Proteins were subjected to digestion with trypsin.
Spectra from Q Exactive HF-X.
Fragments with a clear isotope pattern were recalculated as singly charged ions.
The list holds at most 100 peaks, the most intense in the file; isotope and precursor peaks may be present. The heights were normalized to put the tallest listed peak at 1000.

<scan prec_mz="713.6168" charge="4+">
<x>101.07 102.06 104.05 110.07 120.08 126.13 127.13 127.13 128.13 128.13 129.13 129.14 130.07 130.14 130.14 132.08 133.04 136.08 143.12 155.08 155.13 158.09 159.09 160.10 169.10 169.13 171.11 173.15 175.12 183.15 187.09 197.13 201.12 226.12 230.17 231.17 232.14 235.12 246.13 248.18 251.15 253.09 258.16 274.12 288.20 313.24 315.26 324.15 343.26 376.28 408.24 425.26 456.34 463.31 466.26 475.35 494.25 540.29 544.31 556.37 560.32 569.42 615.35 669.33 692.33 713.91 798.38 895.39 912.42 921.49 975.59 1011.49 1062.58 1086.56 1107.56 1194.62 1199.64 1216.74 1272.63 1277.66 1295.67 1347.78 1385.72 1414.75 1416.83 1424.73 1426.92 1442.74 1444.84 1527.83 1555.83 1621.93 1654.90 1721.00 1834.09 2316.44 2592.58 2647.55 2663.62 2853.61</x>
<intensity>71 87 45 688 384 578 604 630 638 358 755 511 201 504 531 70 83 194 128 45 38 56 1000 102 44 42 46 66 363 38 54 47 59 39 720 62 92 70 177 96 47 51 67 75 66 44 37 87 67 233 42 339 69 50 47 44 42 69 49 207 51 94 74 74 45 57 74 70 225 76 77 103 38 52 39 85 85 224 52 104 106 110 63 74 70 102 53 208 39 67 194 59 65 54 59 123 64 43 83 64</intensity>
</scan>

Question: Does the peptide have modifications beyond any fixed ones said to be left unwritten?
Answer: Yes. Reportable: a TMT 6/10/11-plex tag on K8.

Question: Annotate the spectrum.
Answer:
y1 +R	175.12
y2 +L	288.20
y3 +H	425.26
y4 +D	540.29
y5 +E	669.33
y6 +E	798.38
y7 +N	912.42
y8 +V	1011.49
b2 +GI	171.11
b4 +WH	494.25
b8	1194.62
b9 +T	1295.67
b10 +F	1442.74
b11 +L	1555.83
b12 +V	1654.90
y1-NH3	158.09
y3-NH3	408.24
y7-NH3	895.39
b9-H2O	1277.66
b10-H2O	1424.73
a2	143.12
a4	466.26
a10	1414.75
a11	1527.83
internal HL	251.15
internal DH	253.09
internal WH	324.15
immonium E	102.06
immonium H	110.07
immonium F	120.08
immonium W	159.09
tag ion	230.17
reporter ion	126.13
reporter ion	127.13
reporter ion	127.13
reporter ion	128.13
reporter ion	128.13
reporter ion	129.13
reporter ion	129.14
reporter ion	130.14
reporter ion	130.14
immonium W iso1	160.10
tag ion iso1	231.17

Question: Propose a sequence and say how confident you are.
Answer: GIWHNDNK[TMT6plex]TFLVWVNEEDHLR, almost certain